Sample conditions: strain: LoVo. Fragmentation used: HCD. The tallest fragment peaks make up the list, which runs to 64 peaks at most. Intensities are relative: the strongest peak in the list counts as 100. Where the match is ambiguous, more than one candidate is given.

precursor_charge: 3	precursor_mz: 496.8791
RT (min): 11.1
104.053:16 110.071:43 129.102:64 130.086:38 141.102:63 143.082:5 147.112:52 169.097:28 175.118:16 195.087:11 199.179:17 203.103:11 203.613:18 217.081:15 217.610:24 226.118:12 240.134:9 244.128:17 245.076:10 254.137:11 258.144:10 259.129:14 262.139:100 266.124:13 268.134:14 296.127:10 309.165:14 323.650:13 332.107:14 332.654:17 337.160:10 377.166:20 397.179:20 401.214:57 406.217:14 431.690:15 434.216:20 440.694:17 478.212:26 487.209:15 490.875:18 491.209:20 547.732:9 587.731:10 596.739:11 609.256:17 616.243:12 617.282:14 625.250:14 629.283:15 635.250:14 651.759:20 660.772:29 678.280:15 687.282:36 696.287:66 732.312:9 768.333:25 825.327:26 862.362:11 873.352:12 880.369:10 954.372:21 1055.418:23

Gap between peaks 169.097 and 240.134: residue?
Gap of 71.037 observed, consistent with residue mass 71.037 for alanine (A).

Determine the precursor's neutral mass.
Take the m/z, subtract 1.00728, multiply what remains by 3, and you get 1487.615 Da.

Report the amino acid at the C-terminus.
That is lysine (K).

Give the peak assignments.
147.11 -> y1, 262.14 -> y2, 377.17 -> y3, 478.21 -> y4, 609.26 -> y5, 696.29 -> y6, 825.33 -> y7, 954.37 -> y8, 1055.42 -> y9, 596.74 -> y10^2, 625.25 -> y11^2, 660.77 -> y12^2, 169.10 -> b2, 240.13 -> b3, 434.22 -> b5, 217.61 -> b5^2, 268.13 -> b6^2, 332.65 -> b7^2, 397.18 -> b8^2, 880.37 -> b9, 440.69 -> b9^2, 129.10 -> y1-H2O, 130.09 -> y1-NH3, 244.13 -> y2-H2O, 296.13 -> y5-H2O^2, 678.28 -> y6-H2O, 587.73 -> y10-H2O^2, 616.24 -> y11-H2O^2, 651.76 -> y12-H2O^2, 687.28 -> y13-H2O^2, 259.13 -> b6-H2O^2, 323.65 -> b7-H2O^2, 862.36 -> b9-H2O, 431.69 -> b9-H2O^2, 547.73 -> b11-H2O^2, 141.10 -> a2, 406.22 -> a5, 490.88 -> precursor-H2O^3, 491.21 -> precursor-NH3^3, 143.08 -> int(AA), 195.09 -> int(GH), 217.08 -> int(ES), 266.12 -> int(AGH), 332.11 -> int(TDD), 337.16 -> int(AAGH), 104.05 -> imm(M), 110.07 -> imm(H)

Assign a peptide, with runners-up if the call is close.
PAAGHTEESMTDDK 0.99

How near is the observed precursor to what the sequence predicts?
Calculated m/z: 496.8806; error: -2.9 ppm.

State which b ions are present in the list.
b2, b3, b5, b6, b7, b8 and b9.